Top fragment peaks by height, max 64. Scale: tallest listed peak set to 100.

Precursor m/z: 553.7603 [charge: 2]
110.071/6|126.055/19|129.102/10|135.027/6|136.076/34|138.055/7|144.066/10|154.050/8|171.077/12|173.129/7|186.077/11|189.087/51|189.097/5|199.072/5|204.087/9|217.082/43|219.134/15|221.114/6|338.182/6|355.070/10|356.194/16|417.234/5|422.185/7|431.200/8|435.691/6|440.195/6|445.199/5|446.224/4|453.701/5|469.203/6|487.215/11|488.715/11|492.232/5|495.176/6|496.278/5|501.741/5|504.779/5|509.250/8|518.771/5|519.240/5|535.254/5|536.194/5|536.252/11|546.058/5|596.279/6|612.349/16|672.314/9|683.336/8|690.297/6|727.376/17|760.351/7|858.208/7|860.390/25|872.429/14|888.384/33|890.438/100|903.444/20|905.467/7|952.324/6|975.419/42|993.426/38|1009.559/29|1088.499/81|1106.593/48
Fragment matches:
y2: 219.13
y3: 356.19
y5: 612.35
y6: 727.38
y7: 890.44
b2: 217.08
b4: 495.18
b7: 888.38
b8: 975.42
y3-H2O: 338.18
y7-H2O: 872.43
b2-H2O: 199.07
b7-H2O 2+: 435.69
a2: 189.09
a7: 860.39
int DKQH: 509.25
int YDKQ: 535.25
imm(H): 110.07
imm(Y): 136.08
Possible sequences: {"SEYDKQHSI": "confident"}
Mods: none
Monoisotopic mass: 1105.5040 Da
Mass error: +1.8 ppm
Matched intensity: 47%
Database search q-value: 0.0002
Species: Homo sapiens

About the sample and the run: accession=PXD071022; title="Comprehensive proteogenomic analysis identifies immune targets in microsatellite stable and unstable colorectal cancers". Sample organism: Homo sapiens. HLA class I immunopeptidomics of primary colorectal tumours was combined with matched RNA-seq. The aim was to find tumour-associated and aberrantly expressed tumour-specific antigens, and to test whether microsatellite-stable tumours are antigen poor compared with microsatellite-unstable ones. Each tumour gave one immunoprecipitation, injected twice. Conditions of this sample: material: primary tumor tissue (large intestine); clinical group: mucinous adenocarcinoma; extract: HLA class I peptides (W6/32 immunoprecipitation). No protease was added before measurement. The spectra were recorded on Orbitrap Ascend.